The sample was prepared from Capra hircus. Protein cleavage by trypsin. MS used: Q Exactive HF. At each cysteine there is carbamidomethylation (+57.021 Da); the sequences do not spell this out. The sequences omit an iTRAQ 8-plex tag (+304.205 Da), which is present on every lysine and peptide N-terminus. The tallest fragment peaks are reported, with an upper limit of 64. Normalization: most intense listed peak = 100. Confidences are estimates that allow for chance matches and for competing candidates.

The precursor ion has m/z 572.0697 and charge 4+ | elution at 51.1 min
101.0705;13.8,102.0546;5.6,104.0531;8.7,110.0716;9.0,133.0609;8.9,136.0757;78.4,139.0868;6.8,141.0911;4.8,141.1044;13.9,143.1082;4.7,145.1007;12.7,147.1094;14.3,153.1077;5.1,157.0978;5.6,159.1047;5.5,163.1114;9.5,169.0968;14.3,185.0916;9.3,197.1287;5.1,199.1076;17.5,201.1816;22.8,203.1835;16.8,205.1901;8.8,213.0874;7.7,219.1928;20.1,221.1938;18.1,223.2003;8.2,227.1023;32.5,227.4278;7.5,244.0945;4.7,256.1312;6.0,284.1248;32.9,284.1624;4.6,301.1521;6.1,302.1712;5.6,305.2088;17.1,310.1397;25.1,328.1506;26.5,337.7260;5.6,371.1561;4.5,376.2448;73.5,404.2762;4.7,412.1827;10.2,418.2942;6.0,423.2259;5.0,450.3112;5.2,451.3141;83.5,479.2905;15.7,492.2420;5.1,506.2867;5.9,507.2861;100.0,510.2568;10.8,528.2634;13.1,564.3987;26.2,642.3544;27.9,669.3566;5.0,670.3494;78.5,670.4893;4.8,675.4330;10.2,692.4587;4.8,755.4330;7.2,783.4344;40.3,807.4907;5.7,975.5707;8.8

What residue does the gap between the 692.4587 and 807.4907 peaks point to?
Gap 115.0320: aspartate (D), residue mass 115.0269.

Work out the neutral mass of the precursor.
It is 2284.250 Da, since (m/z − 1.00728) × 4 gives that value.

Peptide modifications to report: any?
No, there is none to report.

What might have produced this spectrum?
AMYLPETLSPADQLK, 0.99

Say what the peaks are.
507.2861 (b2), 451.3141 (y1), 670.3494 (b3), 136.0757 (Imm-Y), 376.2448 (b1), 783.4344 (b4), 284.1248 (internal-PAD), 227.1023 (internal-PE), 642.3544 (a3), 328.1506 (internal-PET), 564.3987 (y2), 310.1397 (internal-PET-H2O), 199.1076 (internal-PE-CO), 305.2088 (whole tag), 479.2905 (a2), 169.0968 (internal-PA), 101.0705 (Imm-Q), 528.2634 (internal-PETLS), 675.4330 (y3-NH3), 412.1827 (internal-PADQ), 185.0916 (internal-SP), 975.5707 (y6), 104.0531 (Imm-M), 755.4330 (a4), 807.4907 (y4), 157.0978 (internal-SP-CO), 102.0546 (Imm-E), 302.1712 (internal-TLS), 692.4587 (y3), 371.1561 (internal-SPAD)

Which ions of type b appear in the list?
b1, b2, b3 and b4.

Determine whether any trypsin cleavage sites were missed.
The peptide contains none.